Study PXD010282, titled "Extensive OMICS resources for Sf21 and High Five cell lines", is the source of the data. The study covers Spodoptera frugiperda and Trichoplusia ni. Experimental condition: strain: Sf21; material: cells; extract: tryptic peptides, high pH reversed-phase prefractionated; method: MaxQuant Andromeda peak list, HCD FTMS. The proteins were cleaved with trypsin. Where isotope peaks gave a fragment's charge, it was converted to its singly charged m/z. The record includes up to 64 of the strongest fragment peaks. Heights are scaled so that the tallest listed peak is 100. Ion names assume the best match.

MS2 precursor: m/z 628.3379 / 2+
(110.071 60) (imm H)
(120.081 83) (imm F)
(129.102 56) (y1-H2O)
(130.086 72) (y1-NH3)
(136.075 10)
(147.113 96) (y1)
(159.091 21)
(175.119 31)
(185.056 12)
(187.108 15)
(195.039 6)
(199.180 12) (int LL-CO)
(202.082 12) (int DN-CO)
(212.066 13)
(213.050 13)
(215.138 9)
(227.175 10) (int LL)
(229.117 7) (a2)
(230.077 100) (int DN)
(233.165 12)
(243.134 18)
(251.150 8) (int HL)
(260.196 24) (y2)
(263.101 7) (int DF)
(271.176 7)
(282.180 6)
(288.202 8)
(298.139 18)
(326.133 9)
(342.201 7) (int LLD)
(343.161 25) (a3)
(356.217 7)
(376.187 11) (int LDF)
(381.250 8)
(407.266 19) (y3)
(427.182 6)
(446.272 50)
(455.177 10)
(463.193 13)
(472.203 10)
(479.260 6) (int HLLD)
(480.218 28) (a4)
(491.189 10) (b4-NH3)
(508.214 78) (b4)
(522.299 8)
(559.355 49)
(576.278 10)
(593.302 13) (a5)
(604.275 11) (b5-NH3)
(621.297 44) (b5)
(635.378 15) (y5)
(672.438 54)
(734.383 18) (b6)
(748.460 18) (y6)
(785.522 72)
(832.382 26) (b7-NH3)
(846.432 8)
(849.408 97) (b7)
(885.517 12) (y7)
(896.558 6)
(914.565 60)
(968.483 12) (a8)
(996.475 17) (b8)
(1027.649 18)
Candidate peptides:
#1 [Formyl]-LDNHLLDFIK (65%)